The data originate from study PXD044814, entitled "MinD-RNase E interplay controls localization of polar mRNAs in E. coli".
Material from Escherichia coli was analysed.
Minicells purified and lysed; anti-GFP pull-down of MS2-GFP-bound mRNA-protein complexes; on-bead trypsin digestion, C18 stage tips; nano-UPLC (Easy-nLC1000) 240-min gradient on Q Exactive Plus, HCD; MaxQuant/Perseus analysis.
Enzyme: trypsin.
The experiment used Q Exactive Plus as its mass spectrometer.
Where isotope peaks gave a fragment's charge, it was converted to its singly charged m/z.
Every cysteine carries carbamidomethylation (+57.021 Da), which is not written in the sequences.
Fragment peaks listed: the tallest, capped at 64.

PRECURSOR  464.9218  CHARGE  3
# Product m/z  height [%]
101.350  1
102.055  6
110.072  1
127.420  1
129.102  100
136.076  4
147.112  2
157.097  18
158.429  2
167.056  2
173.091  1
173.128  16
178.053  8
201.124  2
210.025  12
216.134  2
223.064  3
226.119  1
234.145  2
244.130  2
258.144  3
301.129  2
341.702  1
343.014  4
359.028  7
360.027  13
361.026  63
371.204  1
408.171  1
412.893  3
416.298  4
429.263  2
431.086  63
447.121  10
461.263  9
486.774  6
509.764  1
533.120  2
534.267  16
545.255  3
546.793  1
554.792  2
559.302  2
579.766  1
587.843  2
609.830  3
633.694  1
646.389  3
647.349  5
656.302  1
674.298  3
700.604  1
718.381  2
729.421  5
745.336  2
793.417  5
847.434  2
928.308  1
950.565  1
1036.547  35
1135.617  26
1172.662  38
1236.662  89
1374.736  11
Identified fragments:
147.112 → y1
416.298 → y3
646.389 → y5
793.417 → y6
461.263 → y7++
1036.547 → y8
1135.617 → y9
1236.662 → y10
412.893 → y10+++
157.097 → b2
258.144 → b3
729.421 → y6-CH4SO
429.263 → y7-CH4SO++
559.302 → y9-H2O++
1172.662 → y10-CH4SO
609.830 → y10-H2O++
129.102 → a2
173.128 → int(VT-CO)
201.124 → int(VT)
216.134 → int(DK-CO)
244.130 → int(DK)
102.055 → E immonium
Best candidate: GVTVDKM[Oxidation]TELRK (firm)
Mods: oxidation on M7
Molecular formula: C58H105N17O20S
Bond coverage: 8 of 11
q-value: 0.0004
Protein: Large ribosomal subunit protein uL10 (rplJ, P0A7J5)
Neutral mass: 1391.744 Da